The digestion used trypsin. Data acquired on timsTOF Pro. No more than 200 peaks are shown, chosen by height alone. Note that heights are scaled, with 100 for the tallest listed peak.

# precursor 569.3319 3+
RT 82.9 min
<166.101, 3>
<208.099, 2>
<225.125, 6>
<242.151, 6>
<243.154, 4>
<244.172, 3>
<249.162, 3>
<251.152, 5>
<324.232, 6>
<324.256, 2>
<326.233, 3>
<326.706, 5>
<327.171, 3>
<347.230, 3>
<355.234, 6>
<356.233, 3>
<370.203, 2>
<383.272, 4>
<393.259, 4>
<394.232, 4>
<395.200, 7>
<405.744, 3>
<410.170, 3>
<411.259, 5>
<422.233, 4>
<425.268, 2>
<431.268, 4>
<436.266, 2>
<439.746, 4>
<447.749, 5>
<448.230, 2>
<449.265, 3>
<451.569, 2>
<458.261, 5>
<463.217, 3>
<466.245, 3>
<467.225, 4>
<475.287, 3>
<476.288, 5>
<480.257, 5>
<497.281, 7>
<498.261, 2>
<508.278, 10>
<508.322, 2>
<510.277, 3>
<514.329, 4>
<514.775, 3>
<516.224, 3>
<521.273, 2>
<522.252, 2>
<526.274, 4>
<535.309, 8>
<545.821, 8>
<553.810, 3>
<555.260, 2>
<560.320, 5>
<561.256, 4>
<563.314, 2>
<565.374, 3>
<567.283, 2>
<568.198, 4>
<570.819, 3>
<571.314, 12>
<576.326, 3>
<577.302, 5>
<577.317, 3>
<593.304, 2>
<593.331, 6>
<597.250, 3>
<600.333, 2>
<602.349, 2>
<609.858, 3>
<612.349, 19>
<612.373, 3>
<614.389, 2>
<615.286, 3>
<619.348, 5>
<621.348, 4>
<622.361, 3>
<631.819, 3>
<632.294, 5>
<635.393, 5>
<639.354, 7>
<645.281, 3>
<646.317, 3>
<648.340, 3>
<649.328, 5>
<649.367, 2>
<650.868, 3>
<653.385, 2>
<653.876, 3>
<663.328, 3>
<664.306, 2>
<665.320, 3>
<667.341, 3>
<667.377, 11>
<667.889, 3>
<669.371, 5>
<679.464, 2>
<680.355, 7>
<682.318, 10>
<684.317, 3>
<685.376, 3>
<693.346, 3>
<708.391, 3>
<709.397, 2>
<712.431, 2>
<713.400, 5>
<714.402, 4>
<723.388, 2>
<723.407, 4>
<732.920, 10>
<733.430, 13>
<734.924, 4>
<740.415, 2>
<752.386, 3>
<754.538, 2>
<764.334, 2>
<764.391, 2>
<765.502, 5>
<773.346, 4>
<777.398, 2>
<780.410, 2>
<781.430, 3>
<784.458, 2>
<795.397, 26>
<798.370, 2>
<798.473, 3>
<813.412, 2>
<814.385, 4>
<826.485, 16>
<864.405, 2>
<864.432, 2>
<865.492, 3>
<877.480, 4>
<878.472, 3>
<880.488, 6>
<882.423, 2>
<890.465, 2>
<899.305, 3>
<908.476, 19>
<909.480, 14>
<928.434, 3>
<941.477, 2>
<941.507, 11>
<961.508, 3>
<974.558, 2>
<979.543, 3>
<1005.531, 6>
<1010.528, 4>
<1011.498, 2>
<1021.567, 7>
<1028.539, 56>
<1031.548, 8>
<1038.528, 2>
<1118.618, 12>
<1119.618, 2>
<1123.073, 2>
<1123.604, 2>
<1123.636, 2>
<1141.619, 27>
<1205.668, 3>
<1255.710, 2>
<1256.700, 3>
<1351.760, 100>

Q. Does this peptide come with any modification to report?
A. No modification to report.

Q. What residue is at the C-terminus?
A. Lysine (K).

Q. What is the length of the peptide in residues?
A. Length: 15 residues.

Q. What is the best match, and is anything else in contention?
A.
- IQIPLLSDLTHQISK, probability 99%

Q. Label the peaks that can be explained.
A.
225.125 b2-17
242.151 b2
324.232 internal-IPL
347.230 y3
355.234 b3
411.259 internal-PLLS
458.261 y4-17
466.245 internal-HQIS
467.225 internal-DLTH
475.287 y4
480.257 internal-LTHQ
514.775 y9(2+)
565.374 b5
571.314 y10(2+)
612.349 y5
619.348 y11-17(2+)
667.377 y12-18(2+)
713.400 y6
714.402 y6 isotope
732.920 y13(2+)
765.502 b7
826.485 y7
941.507 y8
1010.528 y9-18
1011.498 y9-17
1028.539 y9
1123.604 y10-18
1141.619 y10
1351.760 y12

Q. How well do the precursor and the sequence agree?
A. m/z (calc) = 569.3331; error = -2.1 ppm.